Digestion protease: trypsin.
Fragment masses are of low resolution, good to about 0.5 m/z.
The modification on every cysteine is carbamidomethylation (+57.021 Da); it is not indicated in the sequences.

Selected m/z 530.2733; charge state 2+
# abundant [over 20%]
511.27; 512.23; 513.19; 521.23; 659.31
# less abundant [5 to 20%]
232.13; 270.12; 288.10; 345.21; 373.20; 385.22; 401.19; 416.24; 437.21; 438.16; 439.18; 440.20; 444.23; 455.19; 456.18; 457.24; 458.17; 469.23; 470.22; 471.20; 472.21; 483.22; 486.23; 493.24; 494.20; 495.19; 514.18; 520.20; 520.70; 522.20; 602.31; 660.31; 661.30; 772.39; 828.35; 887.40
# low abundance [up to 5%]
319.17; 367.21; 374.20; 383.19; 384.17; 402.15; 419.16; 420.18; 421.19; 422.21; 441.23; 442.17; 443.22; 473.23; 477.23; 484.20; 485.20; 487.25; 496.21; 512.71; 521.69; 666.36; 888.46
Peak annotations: y2 at 232.13; y3 at 345.21; y4 at 416.24; y6 at 602.31; y7 at 659.31; y8 at 772.39; y9 at 887.40; y9++ at 444.23; y10++ at 495.19; b3 at 288.10; b4 at 401.19; b9 at 828.35; b3-H2O at 270.12; b4-H2O at 383.19; b6-H2O at 511.27; a4 at 373.20; parent-H2O++ at 521.23; b4 isotope at 402.15; y7 isotope at 660.31; y9 isotope at 888.46
Ranked matches: {"ATDIGADALGR": "confident"}
Formula: C43H74N14O17 | Precursor error: -3.4 ppm | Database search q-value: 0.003 | Measured neutral mass: 1058.532 Da | Order not fixed by the main ion series: A6-D7, G10-R11